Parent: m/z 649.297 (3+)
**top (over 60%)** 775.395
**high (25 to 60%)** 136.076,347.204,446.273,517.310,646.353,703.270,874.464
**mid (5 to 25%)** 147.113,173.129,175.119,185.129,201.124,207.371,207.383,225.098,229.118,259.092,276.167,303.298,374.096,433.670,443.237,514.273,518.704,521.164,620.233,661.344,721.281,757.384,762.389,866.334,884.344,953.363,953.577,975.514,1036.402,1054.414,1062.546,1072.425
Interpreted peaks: 175.119 is y1, 276.167 is y2, 347.204 is y3, 446.273 is y4, 517.310 is y5, 646.353 is y6, 775.395 is y7, 874.464 is y8, 975.514 is y9, 1062.546 is y10, 225.098 is b2, 374.096 is b3, 521.164 is b4, 620.233 is b5, 721.281 is b6, 884.344 is b7, 1072.425 is b9, 757.384 is y7-H2O, 703.270 is b6-H2O, 866.334 is b7-H2O, 433.670 is b7-H2O++, 953.363 is b8-H2O, 1054.414 is b9-H2O, 173.129 is int VT-CO, 201.124 is int VT, 229.118 is int VE, 259.092 is int EE, 136.076 is imm Y
Leading candidate: SHC[Methylthio]FVTYSTVEEAVATR
Reliability: 0.99
Runners-up: none in contention
PTMs: methylthio (MMTS) blocking on C3
Molecular formula: C83H128N22O28S2
Calculated monoisotopic mass: 1944.8710 Da
Matched intensity: 80%
Backbone bonds with an ion: 15 of 16
Species: Mus musculus

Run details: Derived from Mus musculus. The sample: strain: TSGFP trophoblast stem cell line; material: trophoblast stem cells; genotype: Tbl1x-3xFlag overexpression; treatment: PD0325901; dose: 3 µM; extract: anti-FLAG co-immunoprecipitation of nuclear extract, on-bead digest; method: Q Exactive HF. The sample was digested using trypsin. Fragmentation type: HCD.